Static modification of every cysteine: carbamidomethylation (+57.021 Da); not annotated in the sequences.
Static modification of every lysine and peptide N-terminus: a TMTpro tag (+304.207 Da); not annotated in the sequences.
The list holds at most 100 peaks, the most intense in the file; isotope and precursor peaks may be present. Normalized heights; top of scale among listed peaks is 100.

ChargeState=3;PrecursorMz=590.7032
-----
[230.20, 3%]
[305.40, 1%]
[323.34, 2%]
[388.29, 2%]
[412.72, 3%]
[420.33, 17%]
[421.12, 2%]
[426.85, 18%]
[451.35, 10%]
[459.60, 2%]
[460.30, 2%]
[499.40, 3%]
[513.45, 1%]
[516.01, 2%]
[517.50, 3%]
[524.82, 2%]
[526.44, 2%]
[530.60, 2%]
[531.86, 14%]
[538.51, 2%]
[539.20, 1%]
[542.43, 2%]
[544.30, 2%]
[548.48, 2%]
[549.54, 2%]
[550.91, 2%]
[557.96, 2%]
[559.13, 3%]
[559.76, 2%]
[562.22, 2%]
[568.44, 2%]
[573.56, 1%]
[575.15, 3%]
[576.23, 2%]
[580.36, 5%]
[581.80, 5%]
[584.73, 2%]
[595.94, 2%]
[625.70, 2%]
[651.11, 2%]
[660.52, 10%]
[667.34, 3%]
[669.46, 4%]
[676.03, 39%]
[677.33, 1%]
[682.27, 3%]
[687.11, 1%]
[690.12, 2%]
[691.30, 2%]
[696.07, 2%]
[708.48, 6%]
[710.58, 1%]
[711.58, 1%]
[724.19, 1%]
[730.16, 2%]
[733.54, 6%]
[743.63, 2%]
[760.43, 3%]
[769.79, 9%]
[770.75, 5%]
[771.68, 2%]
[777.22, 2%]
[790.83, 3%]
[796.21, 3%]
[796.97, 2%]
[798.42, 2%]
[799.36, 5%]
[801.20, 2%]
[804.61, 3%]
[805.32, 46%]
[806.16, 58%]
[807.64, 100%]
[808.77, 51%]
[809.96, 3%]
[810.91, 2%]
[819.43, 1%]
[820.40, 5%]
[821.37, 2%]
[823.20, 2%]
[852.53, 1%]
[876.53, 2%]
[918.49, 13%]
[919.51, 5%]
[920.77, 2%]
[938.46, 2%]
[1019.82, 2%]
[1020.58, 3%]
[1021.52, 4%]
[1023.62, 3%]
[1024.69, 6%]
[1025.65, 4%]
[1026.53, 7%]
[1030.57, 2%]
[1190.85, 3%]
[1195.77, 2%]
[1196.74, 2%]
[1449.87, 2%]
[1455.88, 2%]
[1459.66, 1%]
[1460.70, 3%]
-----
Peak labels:
- y1, 451.35
- y2, 580.36
- y3, 708.48
- y5, 918.49
- y6^2+, 676.03
- b1, 420.33
- b2^2+, 426.85
- b4^2+, 531.86
- b5, 1190.85
- b6^2+, 660.52
- y5 M+1, 919.51
Likeliest peptide: DKPLQEK [very high]
Formula: C61[13C]21H139N13[15N]6O22
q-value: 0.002
From protein: Lanosterol 14-alpha demethylase (Cyp51a1, Q8K0C4)
Taxon: Mus musculus
Neutral mass: 1769.088 Da

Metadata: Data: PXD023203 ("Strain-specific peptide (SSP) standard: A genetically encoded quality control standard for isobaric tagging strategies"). The biological material was derived from Mus musculus. Digestion of the proteins employed trypsin. Fragmentation by CID; spectra measured on Orbitrap Eclipse. Fragments were measured at unit resolution, so match them within 0.5 m/z.